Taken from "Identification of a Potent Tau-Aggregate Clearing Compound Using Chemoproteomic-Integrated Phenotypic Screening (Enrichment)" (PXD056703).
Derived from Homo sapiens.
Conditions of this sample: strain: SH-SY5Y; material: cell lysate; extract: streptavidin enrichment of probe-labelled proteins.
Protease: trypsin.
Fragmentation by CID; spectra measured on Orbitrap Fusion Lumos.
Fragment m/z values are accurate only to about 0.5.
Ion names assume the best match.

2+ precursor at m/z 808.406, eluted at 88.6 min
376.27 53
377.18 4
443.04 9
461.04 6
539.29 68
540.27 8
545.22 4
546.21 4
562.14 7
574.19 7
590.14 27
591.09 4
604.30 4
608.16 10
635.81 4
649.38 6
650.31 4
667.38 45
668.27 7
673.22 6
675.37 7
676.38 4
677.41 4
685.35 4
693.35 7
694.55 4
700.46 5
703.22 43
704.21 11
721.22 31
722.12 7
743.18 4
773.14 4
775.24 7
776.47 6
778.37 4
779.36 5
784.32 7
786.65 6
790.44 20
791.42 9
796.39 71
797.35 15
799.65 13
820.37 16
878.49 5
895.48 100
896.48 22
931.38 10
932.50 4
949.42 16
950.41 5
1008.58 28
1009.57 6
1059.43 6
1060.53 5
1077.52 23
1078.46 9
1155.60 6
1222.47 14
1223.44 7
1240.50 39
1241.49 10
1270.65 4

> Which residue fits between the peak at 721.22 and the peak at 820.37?
That is a gap of 99.15, so it matches valine (V) (residue mass 99.07).

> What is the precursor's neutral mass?
The m/z less the proton mass (1.00728), all multiplied by 2, is 1614.797 Da.

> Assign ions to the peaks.
y1 376.27
y2 539.29
y3 667.38
y4 796.39
y5 895.48
y6 1008.58
y7 1155.60
y8 1270.65
y8^2 635.81
y9^2 700.46
b4 461.04
b5 608.16
b6 721.22
b7 820.37
b8 949.42
b9 1077.52
b10 1240.50
y3-H2O 649.38
y4-H2O 778.37
y4-NH3 779.36
y5-NH3 878.49
b4-H2O 443.04
b5-H2O 590.14
b6-H2O 703.22
b8-H2O 931.38
b9-H2O 1059.43
b10-H2O 1222.47
parent-H2O^2 799.65
y1 isotope 377.18
y2 isotope 540.27
b5-H2O isotope 591.09
y3 isotope 668.27
b6-H2O isotope 704.21
b6 isotope 722.12
y4 isotope 797.35
y5 isotope 896.48
b8-H2O isotope 932.50
b8 isotope 950.41
y6 isotope 1009.57
b9 isotope 1078.46
b10 isotope 1241.49

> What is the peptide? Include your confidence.
ESEDFIVEQYK[+229.1629] (99%)

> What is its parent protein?
DNA replication licensing factor MCM6 (MCM6, Q14566), residues 589 to 599.